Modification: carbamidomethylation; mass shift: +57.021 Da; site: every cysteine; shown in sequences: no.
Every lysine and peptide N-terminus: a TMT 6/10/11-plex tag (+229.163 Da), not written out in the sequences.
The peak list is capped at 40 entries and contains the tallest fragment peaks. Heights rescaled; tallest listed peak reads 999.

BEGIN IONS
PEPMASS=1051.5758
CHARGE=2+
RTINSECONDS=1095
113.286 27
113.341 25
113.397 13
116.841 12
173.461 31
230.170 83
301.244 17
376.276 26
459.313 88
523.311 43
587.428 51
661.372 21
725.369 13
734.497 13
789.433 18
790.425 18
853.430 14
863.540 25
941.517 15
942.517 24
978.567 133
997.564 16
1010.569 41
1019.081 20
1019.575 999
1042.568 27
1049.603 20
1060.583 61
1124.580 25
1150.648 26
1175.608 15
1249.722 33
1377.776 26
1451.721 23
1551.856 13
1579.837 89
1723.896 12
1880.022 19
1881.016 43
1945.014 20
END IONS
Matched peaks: 1019.58 (p-CH4SO²⁺), 978.57 (b4), 1579.84 (b10), 459.31 (y2-CH4SO), 230.17 (intact tag), 1060.58 (y8-CH4SO), 587.43 (b1), 523.31 (y2), 1249.72 (b7), 1042.57 (p-H2O²⁺), 1150.65 (b6), 1377.78 (b8), 376.28 (y1), 863.54 (b3), 1124.58 (y8), 1451.72 (y11-CH4SO), 661.37 (y4-CH4SO), 1049.60 (b5), 790.43 (b10²⁺), 789.43 (y5-CH4SO), 1175.61 (y9-CH4SO), 853.43 (y5), 725.37 (y4), 734.50 (b2)
Leading candidate: KFEDATVQSDM[Oxidation]K - 99%
Modifications: oxidation on M11
Formula: C83[13C]12H155N18[15N]3O29S
Calculated monoisotopic mass: 2101.1334 Da
Error: +1.7 ppm
Matched intensity: 84%
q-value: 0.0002
Taxon: Homo sapiens

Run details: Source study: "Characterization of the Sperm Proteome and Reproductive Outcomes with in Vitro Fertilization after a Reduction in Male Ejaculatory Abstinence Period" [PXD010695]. Sample organism: Homo sapiens. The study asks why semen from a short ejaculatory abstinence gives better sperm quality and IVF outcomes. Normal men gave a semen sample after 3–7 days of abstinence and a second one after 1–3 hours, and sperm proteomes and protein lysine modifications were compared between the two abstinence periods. Sample details: material: sperm from semen; clinical group: normal. Proteolytic enzyme: trypsin. Which instrument and fragmentation? Orbitrap Fusion and HCD.